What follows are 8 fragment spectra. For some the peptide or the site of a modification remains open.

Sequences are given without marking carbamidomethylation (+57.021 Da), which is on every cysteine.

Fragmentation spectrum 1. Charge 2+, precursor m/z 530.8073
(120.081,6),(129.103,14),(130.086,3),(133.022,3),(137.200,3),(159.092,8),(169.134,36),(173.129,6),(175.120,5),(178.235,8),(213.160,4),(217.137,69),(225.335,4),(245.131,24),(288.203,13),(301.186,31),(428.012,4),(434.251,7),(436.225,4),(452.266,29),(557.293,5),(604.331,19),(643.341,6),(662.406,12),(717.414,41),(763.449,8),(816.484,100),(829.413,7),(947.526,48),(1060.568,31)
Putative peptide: IMVLNTELK 90%
Calculated monoisotopic mass: 1059.5998 Da | Intensity explained: 58% | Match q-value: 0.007
Peak annotations:
- y1-18, 129.10
- y1-17, 130.09
- internal VL, 213.16
- a2, 217.14
- b2, 245.13
- y5, 604.33
- y6, 717.41
- y7, 816.48
- y8, 947.53

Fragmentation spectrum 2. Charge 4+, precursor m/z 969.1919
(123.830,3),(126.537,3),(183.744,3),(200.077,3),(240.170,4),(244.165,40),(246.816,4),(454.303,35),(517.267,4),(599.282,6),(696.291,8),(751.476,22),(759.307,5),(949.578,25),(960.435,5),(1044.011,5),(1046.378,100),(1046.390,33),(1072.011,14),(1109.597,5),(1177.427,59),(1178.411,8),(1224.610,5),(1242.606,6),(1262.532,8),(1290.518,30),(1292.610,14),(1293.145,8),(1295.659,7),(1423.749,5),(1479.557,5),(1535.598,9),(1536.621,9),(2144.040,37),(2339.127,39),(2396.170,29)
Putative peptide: RPSEECGDDMLTSGPVGSETETDKADCPTPSLPLPK 90%
Calculated monoisotopic mass: 3872.7391 Da | Intensity explained: 64% | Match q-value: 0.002 | Protein: Ubiquitin conjugation factor E4 B (LOC113507644, A0A7E5X0Y2) | Residues: 316-351
Peak annotations:
- y2, 244.17
- y4, 454.30
- b5, 599.28
- b12^2, 696.29
- y7, 751.48
- b6, 759.31
- y9, 949.58
- b9, 1046.39
- y20^2, 1072.01
- y10, 1109.60
- b10, 1177.43
- y11, 1224.61
- b11, 1290.52
- y25^2, 1292.61
- y12, 1295.66
- y13, 1423.75
- b14, 1535.60
- y22, 2339.13
- y23, 2396.17

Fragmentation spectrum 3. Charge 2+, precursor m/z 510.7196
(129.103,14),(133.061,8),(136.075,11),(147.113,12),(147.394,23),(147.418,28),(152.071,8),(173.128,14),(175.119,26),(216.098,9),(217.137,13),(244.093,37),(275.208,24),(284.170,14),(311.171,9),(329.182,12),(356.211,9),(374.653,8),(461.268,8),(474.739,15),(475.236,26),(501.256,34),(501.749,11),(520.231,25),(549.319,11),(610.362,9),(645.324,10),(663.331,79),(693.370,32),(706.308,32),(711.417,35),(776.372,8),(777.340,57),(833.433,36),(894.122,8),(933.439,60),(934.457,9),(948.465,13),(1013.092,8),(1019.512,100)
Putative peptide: DQAWNCAR 80%
Peak annotations:
- y1, 175.12
- a2, 216.10
- b2, 244.09
- y4, 520.23
- y5, 706.31
- y6, 777.34

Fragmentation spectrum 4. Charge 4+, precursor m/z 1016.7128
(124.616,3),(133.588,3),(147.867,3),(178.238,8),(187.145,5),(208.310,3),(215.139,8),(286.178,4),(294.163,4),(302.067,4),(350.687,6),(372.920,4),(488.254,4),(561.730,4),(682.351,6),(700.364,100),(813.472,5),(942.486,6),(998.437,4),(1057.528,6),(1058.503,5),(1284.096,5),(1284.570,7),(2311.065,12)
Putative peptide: no confident match

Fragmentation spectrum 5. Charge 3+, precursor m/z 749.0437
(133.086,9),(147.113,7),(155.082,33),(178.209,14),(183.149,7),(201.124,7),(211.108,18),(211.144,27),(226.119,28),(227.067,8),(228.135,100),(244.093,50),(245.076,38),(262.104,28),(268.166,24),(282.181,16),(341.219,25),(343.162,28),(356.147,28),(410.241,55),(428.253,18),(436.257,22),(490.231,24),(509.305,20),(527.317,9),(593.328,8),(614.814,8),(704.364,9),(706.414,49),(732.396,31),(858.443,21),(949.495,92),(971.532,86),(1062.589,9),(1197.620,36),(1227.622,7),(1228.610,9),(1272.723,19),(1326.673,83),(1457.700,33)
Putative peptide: VQLSVPGILNPHELPEEMQD 90%
Calculated monoisotopic mass: 2244.1096 Da | Intensity explained: 36% | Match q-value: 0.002
Peak annotations:
- b2-17, 211.11
- b2, 228.14
- y2-18, 244.09
- y2-17, 245.08
- y2, 262.10
- internal PGI, 268.17
- b3, 341.22
- internal PEE, 356.15
- b4-18, 410.24
- b4, 428.25
- b5-18, 509.31
- b5, 527.32

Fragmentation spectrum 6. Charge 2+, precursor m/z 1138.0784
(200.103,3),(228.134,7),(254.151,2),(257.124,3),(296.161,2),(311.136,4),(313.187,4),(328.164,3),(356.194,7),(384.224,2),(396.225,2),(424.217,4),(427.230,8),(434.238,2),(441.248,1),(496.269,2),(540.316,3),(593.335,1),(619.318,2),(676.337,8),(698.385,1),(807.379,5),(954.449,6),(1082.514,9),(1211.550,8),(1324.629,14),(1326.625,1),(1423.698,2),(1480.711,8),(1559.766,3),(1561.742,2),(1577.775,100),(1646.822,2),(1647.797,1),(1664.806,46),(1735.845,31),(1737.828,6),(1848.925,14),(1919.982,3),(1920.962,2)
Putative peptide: VQQALASPGVLEQFMGGGAATSR 99%
Calculated monoisotopic mass: 2274.1427 Da | Intensity explained: 92% | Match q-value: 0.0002 | Protein: Glutathione synthetase (LOC113494305, A0A7E5VJC9) | Residues: 323-345
Peak annotations:
- internal QA, 200.10
- b2, 228.13
- internal PGV, 254.15
- internal QQ, 257.12
- internal QAL, 313.19
- internal QQA, 328.16
- b3, 356.19
- internal QALA, 384.22
- b4, 427.23
- y4, 434.24
- internal QQAL, 441.25
- b5, 540.32
- b6-18, 593.34
- y7, 619.32
- y8, 676.34
- b7, 698.39
- y9, 807.38
- y10, 954.45
- y11, 1082.51
- y12, 1211.55
- y13, 1324.63
- y14, 1423.70
- y15, 1480.71
- y16-18, 1559.77
- y16, 1577.78
- y17-17, 1647.80
- y17, 1664.81
- y18, 1735.85
- y19, 1848.93
- y20, 1919.98

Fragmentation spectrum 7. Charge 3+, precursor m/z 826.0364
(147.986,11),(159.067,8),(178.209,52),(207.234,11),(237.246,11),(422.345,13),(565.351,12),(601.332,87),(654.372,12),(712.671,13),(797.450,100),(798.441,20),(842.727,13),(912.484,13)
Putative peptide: QQQTAAAVM[+15.9949]DMDEEDPVPEISR 30%; else QQQTAAAVMDM[+15.9949]DEEDPVPEISR 30%
Peak annotations, assuming the first:
- y5, 601.33
- y7, 797.45
- y8, 912.48

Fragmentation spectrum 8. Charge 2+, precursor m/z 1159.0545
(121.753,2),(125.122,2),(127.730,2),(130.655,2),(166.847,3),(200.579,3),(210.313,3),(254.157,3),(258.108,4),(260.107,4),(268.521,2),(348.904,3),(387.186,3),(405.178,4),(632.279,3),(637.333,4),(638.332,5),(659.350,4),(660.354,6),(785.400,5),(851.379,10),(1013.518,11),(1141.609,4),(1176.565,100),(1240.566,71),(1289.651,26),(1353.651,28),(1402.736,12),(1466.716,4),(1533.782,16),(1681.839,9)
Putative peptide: LAMQEFMILPTGAASFSEAM[+15.9949]R 60%
Peak annotations:
- internal QEF, 405.18
- b7, 851.38
- y12-64, 1176.57
- y12, 1240.57
- y13-64, 1289.65
- y13, 1353.65
- y14-64, 1402.74
- y14, 1466.72
- y15-64, 1533.78

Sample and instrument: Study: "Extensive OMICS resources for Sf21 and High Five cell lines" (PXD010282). Species in the dataset: Spodoptera frugiperda and Trichoplusia ni. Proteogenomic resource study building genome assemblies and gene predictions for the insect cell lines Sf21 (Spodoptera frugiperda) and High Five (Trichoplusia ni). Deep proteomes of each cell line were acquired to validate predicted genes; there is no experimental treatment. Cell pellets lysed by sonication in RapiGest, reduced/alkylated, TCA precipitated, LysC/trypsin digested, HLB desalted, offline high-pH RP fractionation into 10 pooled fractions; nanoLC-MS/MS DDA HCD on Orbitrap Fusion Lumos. For digestion, trypsin was used. Where isotope peaks gave a fragment's charge, it was converted to its singly charged m/z.